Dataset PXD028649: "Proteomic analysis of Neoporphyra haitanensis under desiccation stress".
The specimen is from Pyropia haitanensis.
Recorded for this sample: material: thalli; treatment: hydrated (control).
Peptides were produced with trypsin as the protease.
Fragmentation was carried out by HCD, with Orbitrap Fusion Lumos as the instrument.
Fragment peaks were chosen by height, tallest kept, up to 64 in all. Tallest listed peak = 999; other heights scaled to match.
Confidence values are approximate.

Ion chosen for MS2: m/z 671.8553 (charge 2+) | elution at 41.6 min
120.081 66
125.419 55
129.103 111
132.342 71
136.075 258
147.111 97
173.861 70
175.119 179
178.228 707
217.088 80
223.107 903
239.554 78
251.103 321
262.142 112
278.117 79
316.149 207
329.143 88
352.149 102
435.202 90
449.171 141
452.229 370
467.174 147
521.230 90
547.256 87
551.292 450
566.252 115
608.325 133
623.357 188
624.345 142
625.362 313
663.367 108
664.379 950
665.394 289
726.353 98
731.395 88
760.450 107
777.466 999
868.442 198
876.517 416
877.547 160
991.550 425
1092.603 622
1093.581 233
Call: SYTDVILVYNR (confidence 99%)
PTMs: none
Elemental formula: C61H95N15O19
Mass error: +2.4 ppm
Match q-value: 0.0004
Protein: Uncharacterized protein (I4F81_004513, A0ACC3BWT6)
Order not fixed by the main ion series: S1-Y2, Y9-N10
Fragment assignments: 175.119 is y1, 452.229 is y3, 551.292 is y4, 664.379 is y5, 777.466 is y6, 876.517 is y7, 991.550 is y8, 1092.603 is y9, 251.103 is b2, 352.149 is b3, 467.174 is b4, 566.252 is b5, 435.202 is y3-NH3, 760.450 is y6-NH3, 449.171 is b4-H2O, 223.107 is a2, 316.149 is int(TDV), 136.075 is Y immonium